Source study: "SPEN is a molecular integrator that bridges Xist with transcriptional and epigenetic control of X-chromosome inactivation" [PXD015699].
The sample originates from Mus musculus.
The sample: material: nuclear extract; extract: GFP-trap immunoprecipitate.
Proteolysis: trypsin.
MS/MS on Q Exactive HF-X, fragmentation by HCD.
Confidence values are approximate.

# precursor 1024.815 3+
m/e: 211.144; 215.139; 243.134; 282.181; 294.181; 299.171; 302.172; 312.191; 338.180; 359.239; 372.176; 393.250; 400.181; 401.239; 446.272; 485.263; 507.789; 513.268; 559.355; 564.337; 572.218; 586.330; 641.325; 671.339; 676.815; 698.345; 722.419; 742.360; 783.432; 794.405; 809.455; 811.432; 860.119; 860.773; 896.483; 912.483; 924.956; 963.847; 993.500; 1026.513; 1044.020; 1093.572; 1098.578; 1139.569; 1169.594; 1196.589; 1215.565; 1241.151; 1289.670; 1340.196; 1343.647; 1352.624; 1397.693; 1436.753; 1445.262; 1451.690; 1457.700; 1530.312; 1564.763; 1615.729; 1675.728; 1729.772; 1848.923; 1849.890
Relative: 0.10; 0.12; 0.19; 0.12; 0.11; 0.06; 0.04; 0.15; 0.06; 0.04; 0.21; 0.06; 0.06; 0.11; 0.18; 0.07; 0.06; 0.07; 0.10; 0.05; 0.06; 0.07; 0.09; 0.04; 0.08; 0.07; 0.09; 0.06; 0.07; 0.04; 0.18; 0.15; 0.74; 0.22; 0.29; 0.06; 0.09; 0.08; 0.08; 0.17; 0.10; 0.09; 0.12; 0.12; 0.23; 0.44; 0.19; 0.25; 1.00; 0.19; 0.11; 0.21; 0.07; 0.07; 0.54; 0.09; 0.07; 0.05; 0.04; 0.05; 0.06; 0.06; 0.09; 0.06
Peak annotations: y3+ = 359.239 | y4+ = 446.272 | y5+ = 559.355 | y6+ = 722.419 | y7+ = 809.455 | y8+ = 896.483 | y10+ = 1139.569 | y11+ = 1196.589 | y12+ = 1343.647 | y13+ = 1457.700 | y15+ = 1675.728 | b2+ = 243.134 | b3+ = 372.176 | b4+ = 485.263 | b5+ = 671.339 | b9+ = 1169.594 | b11+ = 1397.693 | b13+ = 1615.729 | b14+ = 1729.772 | a2+ = 215.139
Putative IDs:
* LEELWLDRNPMCDNFGDQSSYISAIR [very high]
Mods: none; Chemical formula: C133H202N36O44S2; Matched intensity: 30%; Cleavages seen: 16 of 25; Species: Mus musculus; Observed mass: 3071.423 Da